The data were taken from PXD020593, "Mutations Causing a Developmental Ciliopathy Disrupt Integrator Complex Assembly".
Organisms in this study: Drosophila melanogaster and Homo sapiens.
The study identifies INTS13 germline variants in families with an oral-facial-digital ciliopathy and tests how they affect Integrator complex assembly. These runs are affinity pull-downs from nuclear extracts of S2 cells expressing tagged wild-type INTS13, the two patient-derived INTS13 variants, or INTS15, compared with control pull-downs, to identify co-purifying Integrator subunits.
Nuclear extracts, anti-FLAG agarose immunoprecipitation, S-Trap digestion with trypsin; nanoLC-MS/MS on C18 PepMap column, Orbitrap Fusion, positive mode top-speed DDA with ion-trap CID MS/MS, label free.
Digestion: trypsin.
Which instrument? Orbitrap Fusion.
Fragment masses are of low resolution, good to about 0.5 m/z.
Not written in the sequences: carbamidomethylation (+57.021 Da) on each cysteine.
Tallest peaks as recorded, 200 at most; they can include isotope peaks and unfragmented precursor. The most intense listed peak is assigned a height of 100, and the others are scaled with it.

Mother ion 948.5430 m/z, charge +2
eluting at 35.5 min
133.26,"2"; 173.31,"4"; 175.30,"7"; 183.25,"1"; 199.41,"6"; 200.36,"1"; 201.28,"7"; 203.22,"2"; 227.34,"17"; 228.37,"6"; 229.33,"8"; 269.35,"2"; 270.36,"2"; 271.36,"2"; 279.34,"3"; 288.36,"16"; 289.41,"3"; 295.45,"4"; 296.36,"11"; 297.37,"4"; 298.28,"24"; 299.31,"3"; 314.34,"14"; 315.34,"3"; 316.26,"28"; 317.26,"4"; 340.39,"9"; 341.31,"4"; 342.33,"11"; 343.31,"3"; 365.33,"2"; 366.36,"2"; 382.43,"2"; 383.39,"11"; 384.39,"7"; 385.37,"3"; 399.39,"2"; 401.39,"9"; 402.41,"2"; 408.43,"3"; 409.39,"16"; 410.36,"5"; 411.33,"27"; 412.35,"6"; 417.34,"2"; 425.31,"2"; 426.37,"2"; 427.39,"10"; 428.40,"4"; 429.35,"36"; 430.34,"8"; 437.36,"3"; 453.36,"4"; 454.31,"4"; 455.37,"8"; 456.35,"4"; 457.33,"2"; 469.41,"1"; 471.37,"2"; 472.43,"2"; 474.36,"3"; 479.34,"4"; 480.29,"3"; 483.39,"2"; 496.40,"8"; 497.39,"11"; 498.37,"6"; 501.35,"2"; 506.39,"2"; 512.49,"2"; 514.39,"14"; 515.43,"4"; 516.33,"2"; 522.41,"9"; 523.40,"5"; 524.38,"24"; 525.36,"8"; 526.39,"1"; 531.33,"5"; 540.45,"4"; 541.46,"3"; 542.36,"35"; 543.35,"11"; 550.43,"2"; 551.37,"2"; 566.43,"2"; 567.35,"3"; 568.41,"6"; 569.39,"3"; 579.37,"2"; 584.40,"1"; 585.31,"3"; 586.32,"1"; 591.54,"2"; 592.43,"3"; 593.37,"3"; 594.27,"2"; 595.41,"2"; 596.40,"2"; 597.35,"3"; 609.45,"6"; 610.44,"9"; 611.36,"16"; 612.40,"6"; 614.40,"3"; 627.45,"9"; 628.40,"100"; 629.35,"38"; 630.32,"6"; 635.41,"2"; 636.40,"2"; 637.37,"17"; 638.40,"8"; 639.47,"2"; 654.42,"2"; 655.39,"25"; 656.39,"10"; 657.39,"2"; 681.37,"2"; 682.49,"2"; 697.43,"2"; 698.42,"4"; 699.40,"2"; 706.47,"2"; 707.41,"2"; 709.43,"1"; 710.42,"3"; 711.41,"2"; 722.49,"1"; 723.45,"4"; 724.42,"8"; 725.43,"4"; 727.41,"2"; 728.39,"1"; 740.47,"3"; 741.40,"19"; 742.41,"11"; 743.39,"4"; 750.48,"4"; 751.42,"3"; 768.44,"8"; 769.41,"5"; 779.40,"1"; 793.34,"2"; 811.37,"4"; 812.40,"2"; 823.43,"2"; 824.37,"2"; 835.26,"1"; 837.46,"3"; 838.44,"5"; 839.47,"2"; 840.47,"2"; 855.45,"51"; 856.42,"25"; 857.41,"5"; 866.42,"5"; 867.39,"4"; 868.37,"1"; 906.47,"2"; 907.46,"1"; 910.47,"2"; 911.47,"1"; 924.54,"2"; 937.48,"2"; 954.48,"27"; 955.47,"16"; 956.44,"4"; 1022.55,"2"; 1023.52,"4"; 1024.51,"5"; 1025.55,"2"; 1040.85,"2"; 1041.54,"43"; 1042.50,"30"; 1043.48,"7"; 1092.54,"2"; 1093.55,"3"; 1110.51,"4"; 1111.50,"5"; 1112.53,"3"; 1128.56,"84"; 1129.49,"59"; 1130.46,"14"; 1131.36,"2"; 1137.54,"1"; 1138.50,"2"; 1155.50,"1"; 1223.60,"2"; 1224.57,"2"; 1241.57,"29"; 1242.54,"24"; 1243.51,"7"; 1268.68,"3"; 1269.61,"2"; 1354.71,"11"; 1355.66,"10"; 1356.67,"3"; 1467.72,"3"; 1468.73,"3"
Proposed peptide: LDSILLLSSVNLPGGELR
Confidence: 99%
PTMs: none
Calculated monoisotopic mass: 1895.0728 Da
Mass error: -0.7 ppm
Explained intensity: 63%
Bonds covered: 14 of 17
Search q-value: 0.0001
Observed mass: 1895.071 Da
Fragment matches:
* 628.40 = y6
* 1128.56 = y11
* 1129.49 = y11 isotope
* 855.45 = y8 or b8
* 1041.54 = y10
* 629.35 = y6 isotope
* 429.35 = b4
* 542.36 = b5
* 1042.50 = y10 isotope
* 1241.57 = y12
* 316.26 = b3
* 411.33 = b4-H2O
* 954.48 = y9
* 655.39 = b6
* 298.28 = b3-H2O
* 524.38 = b5-H2O
* 1242.54 = y12 isotope
* 741.40 = y7
* 637.37 = b6-H2O
* 288.36 = y2
* 611.36 = y6-NH3
* 955.47 = y9 isotope
* 514.39 = a5 or y5-NH3
* 543.35 = b5 isotope
* 742.41 = y7 isotope
* 1354.71 = y13
* 1355.66 = y13 isotope
* 656.39 = b6 isotope
* 610.44 = y6-H2O
* 627.45 = a6
* 229.33 = b2
* 430.34 = b4 isotope
* 525.36 = b5-H2O isotope
* 724.42 = y7-NH3
* 768.44 = b7
* 638.40 = b6-H2O isotope
* 175.30 = y1
* 412.35 = b4-H2O isotope
* 612.40 = y6-NH3 isotope
* 531.33 = y5
* 769.41 = b7 isotope
* 725.43 = y7-NH3 isotope
* 750.48 = b7-H2O
* 723.45 = y7-H2O
* 1110.51 = y11-H2O
* 740.47 = a7
* 474.36 = y4
* 1268.68 = b12
* 1269.61 = b12 isotope